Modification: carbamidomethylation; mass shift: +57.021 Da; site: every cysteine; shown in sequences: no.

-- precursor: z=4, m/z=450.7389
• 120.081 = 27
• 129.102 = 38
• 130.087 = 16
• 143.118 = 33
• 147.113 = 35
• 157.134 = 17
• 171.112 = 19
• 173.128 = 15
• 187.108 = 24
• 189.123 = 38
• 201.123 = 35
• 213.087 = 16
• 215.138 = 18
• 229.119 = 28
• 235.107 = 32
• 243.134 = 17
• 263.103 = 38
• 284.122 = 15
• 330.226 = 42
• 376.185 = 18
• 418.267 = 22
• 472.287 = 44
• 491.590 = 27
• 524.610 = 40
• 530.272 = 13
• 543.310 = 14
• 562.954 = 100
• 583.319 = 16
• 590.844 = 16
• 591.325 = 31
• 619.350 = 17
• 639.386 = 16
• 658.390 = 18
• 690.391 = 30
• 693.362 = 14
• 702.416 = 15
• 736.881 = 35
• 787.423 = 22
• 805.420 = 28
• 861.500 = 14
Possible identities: {"LDVSHNCLSDLKSAIK": 0.99}
Modified residues: only the fixed ones
Molecular formula: C76H130N22O26S
Monoisotopic mass: 1798.9247 Da
Mass error: +1.0 ppm
Bond coverage: 8 of 15
Neutral mass: 1798.926 Da
Fragment ions:
562.954  y15 3+
330.226  y6 2+
524.610  y14 3+
129.102  y1-H2O
201.123  a2
147.113  y1
736.881  y13 2+
229.119  b2
491.590  y13 3+
418.267  y4
130.087  y1-NH3
861.500  y8
693.362  y12 2+

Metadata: Sample details: run type: standard. The data were collected using HCD fragmentation. These are synthetic peptides, not a digest.